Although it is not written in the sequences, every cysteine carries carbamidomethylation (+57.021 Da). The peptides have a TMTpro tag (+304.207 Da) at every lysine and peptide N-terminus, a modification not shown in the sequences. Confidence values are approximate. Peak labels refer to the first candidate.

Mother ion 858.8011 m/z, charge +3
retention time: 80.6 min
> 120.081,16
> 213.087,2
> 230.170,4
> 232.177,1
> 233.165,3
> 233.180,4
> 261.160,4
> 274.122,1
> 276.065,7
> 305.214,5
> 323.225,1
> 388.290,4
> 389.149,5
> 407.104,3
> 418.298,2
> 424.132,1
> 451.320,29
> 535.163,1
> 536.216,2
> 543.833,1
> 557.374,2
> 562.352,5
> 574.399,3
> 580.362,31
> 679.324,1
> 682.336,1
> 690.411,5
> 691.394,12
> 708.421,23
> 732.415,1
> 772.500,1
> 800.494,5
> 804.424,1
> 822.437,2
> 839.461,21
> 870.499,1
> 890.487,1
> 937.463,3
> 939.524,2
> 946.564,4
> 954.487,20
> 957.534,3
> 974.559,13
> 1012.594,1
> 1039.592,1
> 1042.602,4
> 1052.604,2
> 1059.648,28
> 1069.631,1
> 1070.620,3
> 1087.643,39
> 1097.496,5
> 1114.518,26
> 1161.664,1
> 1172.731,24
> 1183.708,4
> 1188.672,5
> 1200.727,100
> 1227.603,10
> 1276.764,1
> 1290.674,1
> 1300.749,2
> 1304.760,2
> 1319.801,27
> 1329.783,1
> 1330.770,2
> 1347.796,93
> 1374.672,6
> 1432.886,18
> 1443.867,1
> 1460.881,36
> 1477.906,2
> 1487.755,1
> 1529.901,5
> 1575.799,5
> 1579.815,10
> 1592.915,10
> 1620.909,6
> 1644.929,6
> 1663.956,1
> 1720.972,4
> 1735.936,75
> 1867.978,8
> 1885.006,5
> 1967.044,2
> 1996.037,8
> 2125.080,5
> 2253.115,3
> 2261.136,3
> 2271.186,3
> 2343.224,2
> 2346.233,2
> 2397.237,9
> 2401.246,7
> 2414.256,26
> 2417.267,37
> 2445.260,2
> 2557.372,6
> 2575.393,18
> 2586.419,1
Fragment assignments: 451.320 = y1+; 580.362 = y2+; 708.421 = y3+; 839.461 = y4+; 954.487 = y5+; 1114.518 = y6+; 1227.603 = y7+; 1374.672 = y8+; 1487.755 = y9+; 418.298 = b1+; 574.399 = b2+; 800.494 = b4+; 974.559 = b6+; 1087.643 = b7+; 1200.727 = b8+; 1347.796 = b9+; 1460.881 = b10+; 1620.909 = b11+; 1735.936 = b12+; 562.352 = y2-H2O+; 690.411 = y3-H2O+; 691.394 = y3-NH3+; 822.437 = y4-NH3+; 937.463 = y5-NH3+; 1097.496 = y6-NH3+; 679.324 = y8-NH3++; 557.374 = b2-NH3+; 870.499 = b5-NH3+; 957.534 = b6-NH3+; 1069.631 = b7-H2O+; 1070.620 = b7-NH3+; 1183.708 = b8-NH3+; 1329.783 = b9-H2O+; 1330.770 = b9-NH3+; 772.500 = a4+; 946.564 = a6+; 1059.648 = a7+; 1172.731 = a8+; 1319.801 = a9+; 1432.886 = a10+; 1592.915 = a11+; 233.165 = LF-CO internal; 261.160 = LF internal; 274.122 = LC internal; 276.065 = CD internal; 389.149 = LCD internal; 407.104 = CDM internal; 535.163 = CDMQ internal; 536.216 = FLCD internal; 120.081 = imm F; 305.214 = tag ion
Ranking:
#1 IRPESSILFLCDMQEK (prob. 99%)
PTMs: only the fixed ones | Molecular formula: C101[13C]14H190N24[15N]4O33S2 | Bond coverage: 13 of 15 | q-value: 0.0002 | Protein's organism: Rattus norvegicus | Precursor neutral mass: 2573.381 Da | Residues whose order the peaks leave open: P3-E4

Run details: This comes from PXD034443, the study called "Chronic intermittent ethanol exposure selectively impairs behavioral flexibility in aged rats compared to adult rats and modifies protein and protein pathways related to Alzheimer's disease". Sample origin: Rattus norvegicus. Recorded for this sample: material: hippocampus; time: aged (70 weeks old at start); tmt mix: ethanol gavage and water gavage rats; fraction: 10. Proteolysis: trypsin. Note that the instrument was Q Exactive HF.